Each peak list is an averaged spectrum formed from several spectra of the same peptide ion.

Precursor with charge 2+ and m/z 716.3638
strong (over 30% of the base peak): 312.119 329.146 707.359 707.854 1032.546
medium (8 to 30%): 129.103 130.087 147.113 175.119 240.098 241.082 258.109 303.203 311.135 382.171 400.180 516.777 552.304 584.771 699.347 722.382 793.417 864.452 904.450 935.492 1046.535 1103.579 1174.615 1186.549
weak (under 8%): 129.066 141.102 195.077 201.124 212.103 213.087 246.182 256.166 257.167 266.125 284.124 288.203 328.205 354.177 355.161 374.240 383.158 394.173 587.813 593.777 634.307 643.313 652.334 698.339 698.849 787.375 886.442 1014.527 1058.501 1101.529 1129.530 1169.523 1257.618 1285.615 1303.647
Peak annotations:
722.382 y8
793.417 y9 +A
864.452 y10 +A
935.492 y11 +A
1032.546 y12 +P
516.777 y12²⁺
1103.579 y13 +A
1174.615 y14 +A
587.813 y14²⁺
652.334 y15²⁺ +E
258.109 b2 +QE
329.146 b3 +A
400.180 b4 +A
1014.527 y12-H2O
240.098 b2-H2O
241.082 b2-NH3
311.135 b3-H2O
312.119 b3-NH3
382.171 b4-H2O
383.158 b4-NH3
707.359 p-H2O²⁺
707.854 p-NH3²⁺
129.066 internal-AG
Candidate: QEAAPAAAPASAAGVK, carrying a sodium ion in place of a proton (+21.982 Da) at an undetermined site - 99%

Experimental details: Species of origin: Escherichia coli. Frag. method: HCD.